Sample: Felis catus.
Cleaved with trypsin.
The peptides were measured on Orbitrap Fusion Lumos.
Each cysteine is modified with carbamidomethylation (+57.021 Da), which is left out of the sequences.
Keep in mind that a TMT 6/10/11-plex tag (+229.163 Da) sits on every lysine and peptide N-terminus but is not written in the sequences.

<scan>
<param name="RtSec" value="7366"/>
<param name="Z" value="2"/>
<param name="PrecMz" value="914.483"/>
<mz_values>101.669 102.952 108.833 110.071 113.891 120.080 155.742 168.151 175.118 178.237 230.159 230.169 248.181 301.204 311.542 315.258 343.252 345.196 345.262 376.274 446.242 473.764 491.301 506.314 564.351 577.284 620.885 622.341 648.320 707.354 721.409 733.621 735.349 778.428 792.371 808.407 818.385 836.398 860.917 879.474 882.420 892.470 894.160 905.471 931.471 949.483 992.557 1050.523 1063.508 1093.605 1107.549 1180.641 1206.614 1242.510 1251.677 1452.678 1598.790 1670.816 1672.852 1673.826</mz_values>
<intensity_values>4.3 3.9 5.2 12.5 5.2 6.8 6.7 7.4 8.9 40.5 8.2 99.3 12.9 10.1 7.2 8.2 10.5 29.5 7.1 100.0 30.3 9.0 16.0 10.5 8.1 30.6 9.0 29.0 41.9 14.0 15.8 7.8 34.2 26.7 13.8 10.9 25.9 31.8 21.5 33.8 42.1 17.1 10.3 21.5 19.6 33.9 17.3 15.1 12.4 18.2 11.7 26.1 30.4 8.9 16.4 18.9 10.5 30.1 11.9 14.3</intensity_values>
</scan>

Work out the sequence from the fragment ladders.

The precursor m/z of 914.483 at charge 2+ translates to a neutral mass of 1826.951 Da.

y ions in order from the C-terminus, measured from water plus a proton (19.018):
y1 376.274: +357.256 = K(+229.16)
y2 491.301: +115.027 = D
y3 622.341: +131.040 = M
y4 721.409: +99.068 = V
y5 778.428: +57.019 = G
y6 879.474: +101.046 = T
y7 992.557: +113.083 = L/I
y8 1093.605: +101.048 = T
y9 1180.641: +87.036 = S
y10 1251.677: +71.036 = A
Gap from the last y ion to MH+: 576.28 = unidentified residues

The b ladder begins at 1.007 (a proton) and is read from the N-terminus:
b1 345.196: +344.189 = D with the terminal +229.16
b2 446.242: +101.046 = T
b3 577.284: +131.042 = M
b4 648.320: +71.036 = A
b5 735.349: +87.029 = S
b6 836.398: +101.049 = T
b7 949.483: +113.085 = L/I
b8 1050.523: +101.040 = T
b9 1107.549: +57.026 = G
b10 1206.614: +99.065 = V
b12 1452.678: +246.064 = a gap that fits D + M (order open)
MH+ minus water minus the last b ion: 357.27 = K(+229.16)

The spectrum matches DTMASTITGVMDK, whose calculated mass is 1826.952 Da. Note that the steps do not separate L from I.

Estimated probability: 99%
Identified fragments:
230.169  tag ion
345.196  b1
376.274  y1
446.242  b2
491.301  y2
577.284  b3
622.341  y3
648.320  b4
707.354  a5
721.409  y4
735.349  b5
778.428  y5
808.407  a6
818.385  b6-H2O
836.398  b6
879.474  y6
905.471  prec-H2O 2+
931.471  b7-H2O
949.483  b7
992.557  y7
1050.523  b8
1093.605  y8
1107.549  b9
1180.641  y9
1206.614  b10
1251.677  y10
1452.678  b12